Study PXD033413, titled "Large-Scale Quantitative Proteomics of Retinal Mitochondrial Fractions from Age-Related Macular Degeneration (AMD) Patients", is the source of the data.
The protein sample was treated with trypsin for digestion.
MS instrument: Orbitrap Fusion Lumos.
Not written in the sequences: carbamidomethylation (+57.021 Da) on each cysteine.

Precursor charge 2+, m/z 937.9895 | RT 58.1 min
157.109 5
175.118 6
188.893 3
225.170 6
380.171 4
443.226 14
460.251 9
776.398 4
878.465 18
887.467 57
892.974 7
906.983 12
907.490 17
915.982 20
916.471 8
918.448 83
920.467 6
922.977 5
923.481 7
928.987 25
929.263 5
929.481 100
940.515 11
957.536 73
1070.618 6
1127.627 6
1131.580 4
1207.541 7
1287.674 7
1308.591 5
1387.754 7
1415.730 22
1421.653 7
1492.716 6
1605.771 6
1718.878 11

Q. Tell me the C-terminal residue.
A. Threonine (T)

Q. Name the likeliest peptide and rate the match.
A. RLLALTSSDLGCQPSRT
Match confidence: 99%

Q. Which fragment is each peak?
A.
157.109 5 ?
175.118 6 ?
188.893 3 ?
225.170 6 ?
380.171 4 ?
443.226 14 y4-NH3
460.251 9 y4
776.398 4 ?
878.465 18 b16++
887.467 57 ?
892.974 7 ?
906.983 12 ?
907.490 17 ?
915.982 20 ?
916.471 8 ?
918.448 83 y8
920.467 6 ?
922.977 5 ?
923.481 7 ?
928.987 25 p-H2O++
929.263 5 ?
929.481 100 p-NH3++
940.515 11 b9-NH3
957.536 73 b9
1070.618 6 b10
1127.627 6 b11
1131.580 4 ?
1207.541 7 y11
1287.674 7 b12
1308.591 5 y12
1387.754 7 ?
1415.730 22 b13
1421.653 7 y13
1492.716 6 y14
1605.771 6 y15
1718.878 11 y16

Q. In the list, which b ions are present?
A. b9, b10, b11, b12, b13 and b16.

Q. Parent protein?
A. Transmembrane protein 192 (TMEM192, Q8IY95), residues 255 to 271.

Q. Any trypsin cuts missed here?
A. Count: 2. Location: after R1 and R16.

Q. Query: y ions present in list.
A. y4, y8, y11, y12, y13, y14, y15 and y16.